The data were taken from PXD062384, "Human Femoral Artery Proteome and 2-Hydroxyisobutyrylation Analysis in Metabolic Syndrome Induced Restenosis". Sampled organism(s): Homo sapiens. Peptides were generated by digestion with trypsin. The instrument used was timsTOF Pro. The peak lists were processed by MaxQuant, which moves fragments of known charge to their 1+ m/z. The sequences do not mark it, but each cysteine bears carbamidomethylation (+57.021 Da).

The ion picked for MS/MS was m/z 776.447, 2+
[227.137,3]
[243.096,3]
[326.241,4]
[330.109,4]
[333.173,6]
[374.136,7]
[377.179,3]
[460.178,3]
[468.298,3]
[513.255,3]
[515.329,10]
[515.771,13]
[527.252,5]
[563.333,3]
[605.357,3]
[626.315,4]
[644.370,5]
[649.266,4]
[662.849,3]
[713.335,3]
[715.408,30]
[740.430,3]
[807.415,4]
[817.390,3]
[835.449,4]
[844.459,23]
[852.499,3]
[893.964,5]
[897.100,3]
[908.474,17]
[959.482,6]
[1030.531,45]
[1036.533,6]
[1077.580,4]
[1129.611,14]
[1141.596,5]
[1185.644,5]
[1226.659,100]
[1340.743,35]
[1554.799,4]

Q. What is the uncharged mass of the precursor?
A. Using (m/z − 1.00728) × 2, the mass is 1550.879 Da.

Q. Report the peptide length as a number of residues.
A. Residue count: 14.

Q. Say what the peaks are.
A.
  515.329 y5
  644.370 y6 +E
  715.408 y7 +A
  844.459 y8 +E
  1030.531 y9 +W
  515.771 y9++
  1129.611 y10 +V
  1226.659 y11 +P
  326.241 b3 +VLL

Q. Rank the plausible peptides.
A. VLLPVWEAEGLGLR
Certainty: 0.99
Other contenders: none close

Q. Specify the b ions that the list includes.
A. b3.